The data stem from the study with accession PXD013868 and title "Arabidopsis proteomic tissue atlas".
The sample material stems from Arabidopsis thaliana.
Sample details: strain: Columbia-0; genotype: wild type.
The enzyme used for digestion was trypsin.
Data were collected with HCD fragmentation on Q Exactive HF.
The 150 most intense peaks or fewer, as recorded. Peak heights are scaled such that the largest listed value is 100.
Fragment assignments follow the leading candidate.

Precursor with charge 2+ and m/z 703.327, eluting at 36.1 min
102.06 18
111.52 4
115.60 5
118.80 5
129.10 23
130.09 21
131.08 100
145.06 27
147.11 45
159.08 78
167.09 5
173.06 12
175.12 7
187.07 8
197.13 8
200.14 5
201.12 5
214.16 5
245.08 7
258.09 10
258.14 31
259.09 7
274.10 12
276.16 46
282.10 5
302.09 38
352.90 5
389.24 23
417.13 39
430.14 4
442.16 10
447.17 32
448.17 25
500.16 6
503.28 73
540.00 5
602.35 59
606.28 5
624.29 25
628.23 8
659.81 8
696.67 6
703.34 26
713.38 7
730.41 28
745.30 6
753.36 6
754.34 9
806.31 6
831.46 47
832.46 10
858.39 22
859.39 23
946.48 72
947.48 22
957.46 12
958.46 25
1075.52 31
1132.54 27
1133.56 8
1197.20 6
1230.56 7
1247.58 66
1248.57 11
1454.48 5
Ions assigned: 102.06 [E immonium], 129.10 [y(1)-H2O], 130.09 [y(1)-NH3], 131.08 [a(2)], 145.06 [int(N(deam)G-CO)], 147.11 [y(1)], 159.08 [b(2)], 173.06 [int(N(deam)G)], 187.07 [int(AN(deam))], 245.08 [int(ED)], 258.14 [y(2)-H2O], 274.10 [b(3)], 276.16 [y(2)], 389.24 [y(3)], 417.13 [int(N(deam)GED)], 442.16 [b(5)-H2O], 503.28 [y(4)], 602.35 [y(5)], 624.29 [y(11)^2], 659.81 [y(12)^2], 713.38 [y(6)-NH3], 730.41 [y(6)], 831.46 [y(7)], 832.46 [y(7) M+1], 946.48 [y(8)], 947.48 [y(8) M+1], 1075.52 [y(9)], 1132.54 [y(10)], 1230.56 [y(11)-NH3], 1247.58 [y(11)]
Best candidate: SAN(deam)GEDTQVNIEK, 99%
Modified residues: deamidation on N3
Molecular formula: C56H92N16O26
Calculated mass: 1404.6369 Da
Cleavages seen: 12 of 12
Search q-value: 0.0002
Measured neutral mass: 1404.639 Da